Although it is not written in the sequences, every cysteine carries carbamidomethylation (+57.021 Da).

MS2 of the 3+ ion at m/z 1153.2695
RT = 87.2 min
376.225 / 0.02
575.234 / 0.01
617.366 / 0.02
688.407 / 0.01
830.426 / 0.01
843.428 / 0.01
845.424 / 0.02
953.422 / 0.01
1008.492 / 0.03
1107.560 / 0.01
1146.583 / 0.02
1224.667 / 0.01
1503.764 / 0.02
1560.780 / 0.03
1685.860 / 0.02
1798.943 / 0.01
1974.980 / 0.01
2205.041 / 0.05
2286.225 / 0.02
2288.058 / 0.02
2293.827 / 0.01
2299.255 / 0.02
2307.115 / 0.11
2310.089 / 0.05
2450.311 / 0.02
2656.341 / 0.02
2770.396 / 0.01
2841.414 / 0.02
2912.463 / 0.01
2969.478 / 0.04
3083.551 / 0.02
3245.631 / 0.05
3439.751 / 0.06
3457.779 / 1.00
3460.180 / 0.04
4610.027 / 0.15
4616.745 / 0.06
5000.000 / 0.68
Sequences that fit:
#1 VLYLGAANGTTVSHVSDIVGPEGLVYAVEFSHR - 0.90
Calculated mass: 3456.7678 Da | Precursor error: +5.5 ppm | Share of listed intensity explained: 51% | Order taken from the database: V1-L2, G5-A6, G9-V15, S16-D17, P21-L24, A27-E29, F30-R33
Interpreted peaks:
376.225 b3
617.366 b6
688.407 b7
830.426 y15²⁺
843.428 b17²⁺
845.424 y7
1008.492 y8
1107.560 y9
1503.764 y13
1560.780 y14
1685.860 b17
1798.943 b18
1974.980 y18
2450.311 b25
2656.341 y25
2770.396 y26
2841.414 y27
2912.463 b29
2969.478 y29
3245.631 y31
3457.779 parent

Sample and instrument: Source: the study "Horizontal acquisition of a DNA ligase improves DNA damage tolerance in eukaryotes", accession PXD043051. Sample organism: Adineta vaga. Conditions of this sample: material: whole animal soluble protein extract. The proteins underwent trypsin digestion. Source instrument: timsTOF Pro.